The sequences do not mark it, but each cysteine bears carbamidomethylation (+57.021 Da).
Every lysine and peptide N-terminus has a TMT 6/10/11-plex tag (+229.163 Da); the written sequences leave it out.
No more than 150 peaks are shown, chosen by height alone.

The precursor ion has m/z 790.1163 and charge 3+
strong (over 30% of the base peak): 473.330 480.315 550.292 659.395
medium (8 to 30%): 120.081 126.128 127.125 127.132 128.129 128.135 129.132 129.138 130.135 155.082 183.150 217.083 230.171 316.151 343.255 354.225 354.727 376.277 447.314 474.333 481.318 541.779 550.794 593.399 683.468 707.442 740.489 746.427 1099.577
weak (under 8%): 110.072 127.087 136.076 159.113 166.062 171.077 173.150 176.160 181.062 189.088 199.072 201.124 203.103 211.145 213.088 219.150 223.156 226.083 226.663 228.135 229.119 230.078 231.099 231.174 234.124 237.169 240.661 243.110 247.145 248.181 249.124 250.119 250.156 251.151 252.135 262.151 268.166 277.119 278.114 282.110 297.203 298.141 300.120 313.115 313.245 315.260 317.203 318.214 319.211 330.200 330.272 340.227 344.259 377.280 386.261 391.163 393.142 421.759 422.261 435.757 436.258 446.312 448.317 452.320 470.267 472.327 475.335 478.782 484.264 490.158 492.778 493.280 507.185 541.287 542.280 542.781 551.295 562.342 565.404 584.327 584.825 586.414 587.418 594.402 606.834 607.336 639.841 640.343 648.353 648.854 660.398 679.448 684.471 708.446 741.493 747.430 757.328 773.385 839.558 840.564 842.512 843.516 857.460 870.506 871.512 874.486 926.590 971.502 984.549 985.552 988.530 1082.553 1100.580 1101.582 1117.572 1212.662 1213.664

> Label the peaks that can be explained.
y1 at 376.28 | y2 at 473.33 | y2++ at 237.17 | y3 at 586.41 | y4 at 683.47 | y5 at 740.49 | y6 at 839.56 | y7 at 926.59 | b1 at 343.26 | b2 at 480.32 | b2++ at 240.66 | b3 at 593.40 | b3++ at 297.20 | b4 at 707.44 | b4++ at 354.23 | b5 at 870.51 | b5++ at 435.76 | b6 at 984.55 | b6++ at 492.78 | b7 at 1099.58 | b7++ at 550.29 | b8 at 1212.66 | b8++ at 606.83 | b6-NH3++ at 484.26 | b7-NH3 at 1082.55 | b7-H2O++ at 541.29 | b7-NH3++ at 541.78 | b9-H2O++ at 648.35 | b16-NH3++ at 988.53 | a1 at 315.26 | a2 at 452.32 | a3 at 565.40 | a4 at 679.45 | a5 at 842.51 | int GP-CO at 127.09 | int GP at 155.08 | int PL-CO at 183.15 | int ES-CO at 189.09 | int ES-H2O at 199.07 | int N[Deamidated]L-CO at 201.12 | int TE-CO at 203.10 | int PL at 211.15 | int TE-H2O at 213.09 | int ES at 217.08 | int HI-CO at 223.16 | int IN at 228.14 | int N[Deamidated]L at 229.12 | int NN[Deamidated] at 230.08 | int TE at 231.10 | int NY-CO at 250.12 | int HI at 251.15 | int GPL at 268.17 | int NY at 278.11 | int ESV-H2O at 298.14 | int ESV at 316.15 | int YNN[Deamidated] at 393.14 | int NYNN[Deamidated] at 507.19 | Imm-H at 110.07 | Imm-Y at 136.08 | intact tag at 230.17 | reporter ion at 126.13 | reporter ion at 127.13 | reporter ion at 127.13 | reporter ion at 128.13 | reporter ion at 128.14 | reporter ion at 129.13 | reporter ion at 129.14 | reporter ion at 130.14 | intact tag M+1 at 231.17 | b1 M+1 at 344.26 | b4++ M+1 at 354.73 | y1 M+1 at 377.28 | b5++ M+1 at 436.26 | y2 M+1 at 474.33 | y2 M+2 at 475.34 | b2 M+1 at 481.32 | b6++ M+1 at 493.28 | b7-NH3++ M+1 at 542.28 | b7-NH3++ M+2 at 542.78 | b7++ M+1 at 550.79 | b7++ M+2 at 551.30 | y3 M+1 at 587.42 | b3 M+1 at 594.40 | b8++ M+1 at 607.34 | b9-H2O++ M+1 at 648.85 | y4 M+1 at 684.47 | b4 M+1 at 708.45 | y5 M+1 at 741.49 | y6 M+1 at 840.56 | a5 M+1 at 843.52 | b5 M+1 at 871.51 | b6 M+1 at 985.55 | b7 M+1 at 1100.58 | b7 M+2 at 1101.58 | b8 M+1 at 1213.66

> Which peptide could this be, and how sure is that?
LHINYNN[Deamidated]LTESVGPLPK, probability 0.99

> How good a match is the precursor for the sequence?
The mass error is +2.8 ppm, as the calculated m/z is 790.1141.

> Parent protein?
Lumican (Lum, P51885), residues 121 to 137.